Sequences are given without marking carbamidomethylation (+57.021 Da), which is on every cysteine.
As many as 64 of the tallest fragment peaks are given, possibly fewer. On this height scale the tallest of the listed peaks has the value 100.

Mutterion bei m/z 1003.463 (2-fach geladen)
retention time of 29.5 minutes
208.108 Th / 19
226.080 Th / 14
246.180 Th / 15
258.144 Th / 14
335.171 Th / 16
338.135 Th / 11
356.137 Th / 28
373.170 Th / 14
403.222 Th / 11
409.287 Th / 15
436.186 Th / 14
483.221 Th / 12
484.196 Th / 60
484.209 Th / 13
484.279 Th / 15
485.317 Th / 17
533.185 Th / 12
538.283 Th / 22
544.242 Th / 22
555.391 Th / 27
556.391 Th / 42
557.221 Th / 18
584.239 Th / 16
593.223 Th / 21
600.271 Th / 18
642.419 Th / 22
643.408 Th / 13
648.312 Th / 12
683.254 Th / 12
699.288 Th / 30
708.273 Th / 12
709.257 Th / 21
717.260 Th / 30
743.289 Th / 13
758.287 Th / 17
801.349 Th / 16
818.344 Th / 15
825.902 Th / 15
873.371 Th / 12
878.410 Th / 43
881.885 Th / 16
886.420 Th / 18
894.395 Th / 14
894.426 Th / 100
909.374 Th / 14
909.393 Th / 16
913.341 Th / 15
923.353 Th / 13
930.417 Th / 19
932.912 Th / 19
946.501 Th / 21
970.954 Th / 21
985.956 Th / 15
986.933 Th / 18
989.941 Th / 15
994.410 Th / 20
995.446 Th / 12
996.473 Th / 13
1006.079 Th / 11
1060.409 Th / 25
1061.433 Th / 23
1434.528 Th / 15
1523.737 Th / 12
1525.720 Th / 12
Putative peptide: SMHQSQTMEGCSSPLVVK (confidence 0.99)
PTMs: only the fixed ones | Formula: C81H136N24O29S3 | Matched intensity: 34% | Backbone bonds with an ion: 10 of 17 | Neutral mass: 2004.911 Da
Explained peaks:
ion	m/z
y2	246.180
b3	356.137
b4	484.196
y10(2+)	538.283
y5	555.391
y6	642.419
b6	699.288
b13-18(2+)	717.260
y15(2+)	825.902
y16(2+)	894.426
b17(2+)	930.417
y9	946.501
b9	1060.409
b13-17	1434.528

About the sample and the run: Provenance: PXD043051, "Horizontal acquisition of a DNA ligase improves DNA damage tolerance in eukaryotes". The material is from Adineta vaga. Conditions of this sample: material: whole animal soluble protein extract. The digestion used trypsin. For these measurements the instrument was timsTOF Pro.